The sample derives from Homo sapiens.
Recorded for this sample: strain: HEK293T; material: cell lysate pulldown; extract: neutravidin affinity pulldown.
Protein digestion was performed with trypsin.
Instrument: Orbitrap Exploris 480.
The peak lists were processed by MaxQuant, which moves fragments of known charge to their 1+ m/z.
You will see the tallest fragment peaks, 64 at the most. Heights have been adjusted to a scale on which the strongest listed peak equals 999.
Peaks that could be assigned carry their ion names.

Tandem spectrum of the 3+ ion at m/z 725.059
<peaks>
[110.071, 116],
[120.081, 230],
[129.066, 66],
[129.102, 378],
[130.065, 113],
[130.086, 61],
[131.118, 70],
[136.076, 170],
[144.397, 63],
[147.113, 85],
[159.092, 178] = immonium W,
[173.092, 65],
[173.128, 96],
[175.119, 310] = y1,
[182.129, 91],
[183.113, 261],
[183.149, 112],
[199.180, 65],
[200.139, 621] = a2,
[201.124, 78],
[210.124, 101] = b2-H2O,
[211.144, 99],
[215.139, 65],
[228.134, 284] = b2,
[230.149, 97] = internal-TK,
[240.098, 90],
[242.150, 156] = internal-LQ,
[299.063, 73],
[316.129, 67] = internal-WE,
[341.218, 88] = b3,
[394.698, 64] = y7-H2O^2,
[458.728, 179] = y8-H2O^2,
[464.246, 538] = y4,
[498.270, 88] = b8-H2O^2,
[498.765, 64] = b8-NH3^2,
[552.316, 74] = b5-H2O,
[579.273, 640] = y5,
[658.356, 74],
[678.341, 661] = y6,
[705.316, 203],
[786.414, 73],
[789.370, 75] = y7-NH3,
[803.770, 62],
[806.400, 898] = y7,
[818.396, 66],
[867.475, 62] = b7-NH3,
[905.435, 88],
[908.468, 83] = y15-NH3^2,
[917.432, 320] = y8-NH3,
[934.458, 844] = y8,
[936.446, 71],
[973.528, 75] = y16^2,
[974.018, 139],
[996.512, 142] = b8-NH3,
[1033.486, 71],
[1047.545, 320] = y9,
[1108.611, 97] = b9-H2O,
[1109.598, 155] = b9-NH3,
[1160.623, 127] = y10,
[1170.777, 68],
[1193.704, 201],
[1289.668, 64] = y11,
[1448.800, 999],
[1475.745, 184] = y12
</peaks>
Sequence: QVLQTKWELLQQVDTSTR
Conf.: 99%
PTMs: none | Elemental formula: C95H157N27O31 | Calculated mass: 2172.1539 Da | Source protein: Keratin, type II cytoskeletal 1 (KRT1, P04264) | Neutral mass: 2172.155 Da | Termini: one end was not made by the enzyme | Residues whose order the peaks leave open: Q1-V2, Q4-K6, T15-T17